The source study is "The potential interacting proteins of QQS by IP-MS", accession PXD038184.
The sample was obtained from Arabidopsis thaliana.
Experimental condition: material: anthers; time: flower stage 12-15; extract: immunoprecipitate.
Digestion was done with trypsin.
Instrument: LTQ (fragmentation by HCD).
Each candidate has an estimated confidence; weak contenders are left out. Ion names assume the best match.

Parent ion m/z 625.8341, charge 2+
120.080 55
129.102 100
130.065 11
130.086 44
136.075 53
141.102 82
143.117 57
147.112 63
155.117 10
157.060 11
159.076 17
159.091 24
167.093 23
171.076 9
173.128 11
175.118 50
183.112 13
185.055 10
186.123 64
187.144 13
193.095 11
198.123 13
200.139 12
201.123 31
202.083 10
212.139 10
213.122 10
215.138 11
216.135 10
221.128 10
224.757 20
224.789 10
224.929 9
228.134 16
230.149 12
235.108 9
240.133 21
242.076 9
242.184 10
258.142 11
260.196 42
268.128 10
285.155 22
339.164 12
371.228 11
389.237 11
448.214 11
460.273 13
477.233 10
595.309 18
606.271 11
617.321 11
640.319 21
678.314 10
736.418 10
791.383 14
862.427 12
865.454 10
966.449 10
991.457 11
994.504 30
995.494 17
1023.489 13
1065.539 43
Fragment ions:
mz,ion
147.112,y1 +K
260.196,y2 +L
389.237,y3 +E
460.273,y4 +A
736.418,y6 +YL
865.454,y7 +E
994.504,y8 +E
1065.539,y9 +A
186.123,b1 +(cam)-K
678.314,b5
791.383,b6 +L
862.427,b7 +A
991.457,b8 +E
129.102,y1-H2O
130.086,y1-NH3
242.184,y2-H2O
371.228,y3-H2O
240.133,b2-NH3
617.321,parent-NH3²⁺
477.233,internal EYLA
136.075,immonium Y
Likeliest peptide: (cam)-KAEEYLAELK (more likely than not, 70%); K(cam)AEEYLAELK (less likely, 20%)
Measured neutral mass: 1249.654 Da